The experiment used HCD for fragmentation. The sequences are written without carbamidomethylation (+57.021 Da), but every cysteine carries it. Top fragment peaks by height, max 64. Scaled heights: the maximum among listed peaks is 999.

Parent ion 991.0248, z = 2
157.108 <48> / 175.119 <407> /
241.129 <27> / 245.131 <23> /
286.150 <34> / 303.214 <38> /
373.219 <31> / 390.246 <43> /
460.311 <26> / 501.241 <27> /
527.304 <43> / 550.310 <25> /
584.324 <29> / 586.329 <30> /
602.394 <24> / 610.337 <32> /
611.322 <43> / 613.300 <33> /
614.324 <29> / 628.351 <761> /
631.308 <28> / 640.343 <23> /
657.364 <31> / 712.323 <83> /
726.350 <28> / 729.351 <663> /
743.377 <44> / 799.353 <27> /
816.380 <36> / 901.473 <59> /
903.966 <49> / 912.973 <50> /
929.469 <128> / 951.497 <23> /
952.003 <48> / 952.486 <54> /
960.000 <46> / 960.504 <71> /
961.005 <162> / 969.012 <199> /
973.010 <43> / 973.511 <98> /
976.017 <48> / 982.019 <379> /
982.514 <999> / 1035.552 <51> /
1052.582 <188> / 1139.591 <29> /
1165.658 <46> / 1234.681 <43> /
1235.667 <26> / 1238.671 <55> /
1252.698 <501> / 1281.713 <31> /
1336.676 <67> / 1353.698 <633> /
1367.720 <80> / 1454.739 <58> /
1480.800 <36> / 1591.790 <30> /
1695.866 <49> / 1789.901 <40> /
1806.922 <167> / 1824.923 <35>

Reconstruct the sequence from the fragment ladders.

Precursor (2+) at m/z 991.0248: neutral mass 1980.035 Da.

y series, C-terminal residue first, counted from water plus a proton (19.018):
y1 175.119: +156.101 = R
y2 303.214: +128.095 = K
y3 390.246: +87.032 = S
y4 527.304: +137.058 = H
y5 628.351: +101.047 = T
y6 743.377: +115.026 = D
y(n) 1052.582: +309.205 = an open gap
y(n) 1165.658: +113.076 = L/I
y(n) 1252.698: +87.040 = S
y(n) 1367.720: +115.022 = D
y(n) 1480.800: +113.080 = L/I
y(n) 1824.923: +344.123 = an open gap
Mass difference, last y ion to MH+: 156.12 = R

b series, read from the N-terminus, beginning at a proton (1.007):
b2 286.150: +285.143 = a gap, perhaps E + R, or V + W
b4 501.241: +215.091 = a gap, perhaps N + T, or Q + S
b5 614.324: +113.083 = L/I
b6 729.351: +115.027 = D
b7 816.380: +87.029 = S
b8 929.469: +113.089 = L/I
b10 1139.591: +210.122 = a gap, perhaps L/I + P
b11 1238.671: +99.080 = V
b12 1353.698: +115.027 = D
b13 1454.739: +101.041 = T
b14 1591.790: +137.051 = H
b16 1806.922: +215.132 = a gap, perhaps K + S
Delta (MH+ - H2O - last b): 156.11 = R

Joining the ladders at b 286.150 and y 1824.923: 129.02 = E

Partial sequence: RE[gap 215.091]LDSL[gap 210.122]VDTHSKR. Any L could be I.

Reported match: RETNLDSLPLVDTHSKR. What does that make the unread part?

215.091 Da is TN, whose residues add up to 215.091.
210.122 Da is PL, whose residues add up to 210.137.
Calculated mass 1980.039 Da; observed 1980.035 Da.

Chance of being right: 99%
Peak identities: y1 +R 175.119; y2 +K 303.214; y3 +S 390.246; y4 +H 527.304; y5 +T 628.351; y6 +D 743.377; y9 +PLV 1052.582; y10 +L 1165.658; y11 +S 1252.698; y12 +D 1367.720; y13 +L 1480.800; y16 +ETN 1824.923; y16^2 912.973; b2 +RE 286.150; b4 +TN 501.241; b5 +L 614.324; b6 +D 729.351; b7 +S 816.380; b8 +L 929.469; b10 +PL 1139.591; b11 +V 1238.671; b12 +D 1353.698; b13 +T 1454.739; b14 +H 1591.790; b16 +SK 1806.922; b16^2 903.966; y1-H2O 157.108; y3-NH3 373.219; y5-H2O 610.337; y5-NH3 611.322; y6-NH3 726.350; y9-NH3 1035.552; y11-H2O 1234.681; y11-NH3 1235.667; b6-NH3 712.323; b7-NH3 799.353; b12-NH3 1336.676; b16-NH3 1789.901; a5 586.329; a8 901.473; p-H2O^2 982.019; p-NH3^2 982.514